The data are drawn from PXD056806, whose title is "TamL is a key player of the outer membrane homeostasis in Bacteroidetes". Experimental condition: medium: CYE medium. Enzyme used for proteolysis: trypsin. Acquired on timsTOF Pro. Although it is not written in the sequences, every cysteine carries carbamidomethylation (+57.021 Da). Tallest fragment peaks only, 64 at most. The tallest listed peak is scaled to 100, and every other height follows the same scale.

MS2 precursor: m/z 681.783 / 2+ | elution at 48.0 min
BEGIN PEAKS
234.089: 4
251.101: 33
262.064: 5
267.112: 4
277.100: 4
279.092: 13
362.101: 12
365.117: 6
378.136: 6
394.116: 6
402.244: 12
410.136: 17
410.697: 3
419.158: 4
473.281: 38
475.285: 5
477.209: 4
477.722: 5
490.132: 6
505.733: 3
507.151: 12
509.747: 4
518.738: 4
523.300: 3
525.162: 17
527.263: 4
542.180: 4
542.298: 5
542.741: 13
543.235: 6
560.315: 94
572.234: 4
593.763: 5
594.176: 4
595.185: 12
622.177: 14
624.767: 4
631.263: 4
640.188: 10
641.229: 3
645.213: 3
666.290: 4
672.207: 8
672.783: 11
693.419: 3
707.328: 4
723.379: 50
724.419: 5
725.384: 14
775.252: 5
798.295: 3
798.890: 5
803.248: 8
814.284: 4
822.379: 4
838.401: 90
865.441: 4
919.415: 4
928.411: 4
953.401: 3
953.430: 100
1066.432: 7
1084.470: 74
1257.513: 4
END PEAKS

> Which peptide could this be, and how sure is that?
1. DYMDDYSANLR - 99%

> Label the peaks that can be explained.
402.244 = y3, 473.281 = y4, 560.315 = y5, 723.379 = y6, 838.401 = y7, 953.430 = y8, 1084.470 = y9, 542.741 = y9++, 410.136 = b3, 525.162 = b4, 640.188 = b5, 803.248 = b6, 542.298 = y5-H2O, 410.697 = y7-H2O++, 507.151 = b4-H2O, 622.177 = b5-H2O, 251.101 = a2, 775.252 = a6, 672.783 = prec-H2O++, 362.101 = int(MDD)

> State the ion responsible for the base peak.
The peak at m/z 953.430 belongs to y8, i.e. the last 8 residues (DDYSANLR), charge 1+.

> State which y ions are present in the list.
y3, y4, y5, y6, y7, y8 and y9.

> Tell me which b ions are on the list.
b3, b4, b5 and b6.